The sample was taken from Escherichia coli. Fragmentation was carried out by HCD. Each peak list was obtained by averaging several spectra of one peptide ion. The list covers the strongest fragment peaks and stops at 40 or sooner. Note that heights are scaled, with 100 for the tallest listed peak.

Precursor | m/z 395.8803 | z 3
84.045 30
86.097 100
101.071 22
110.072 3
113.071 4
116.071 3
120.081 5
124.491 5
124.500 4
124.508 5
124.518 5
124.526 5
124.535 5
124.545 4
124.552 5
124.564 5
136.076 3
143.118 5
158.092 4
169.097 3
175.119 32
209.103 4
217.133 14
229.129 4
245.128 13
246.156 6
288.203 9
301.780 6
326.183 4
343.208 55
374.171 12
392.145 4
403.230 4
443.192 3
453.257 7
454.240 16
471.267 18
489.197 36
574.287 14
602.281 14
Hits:
  PFEDLIQPAR | 0.99
Elemental formula: C54H84N14O16 | Matched intensity: 83% | Backbone bonds with an ion: 8 of 9 | From protein: Dipeptide-binding protein (dppA, P23847) | Protein positions: 466-475 | Taxon: Escherichia coli
Fragment matches: y1 at 175.119; y2 at 246.156; y3 at 343.208; y4 at 471.267; b2 at 245.128; b3 at 374.171; b4 at 489.197; b5 at 602.281; y1-NH3 at 158.092; y2-NH3 at 229.129; y3-NH3 at 326.183; y4-H2O at 453.257; y4-NH3 at 454.240; a2 at 217.133; a5 at 574.287; int(PA) at 169.097; int(FED) at 392.145; imm(E-H2O) at 84.045; imm(L/I) at 86.097; imm(Q) at 101.071; imm(F) at 120.081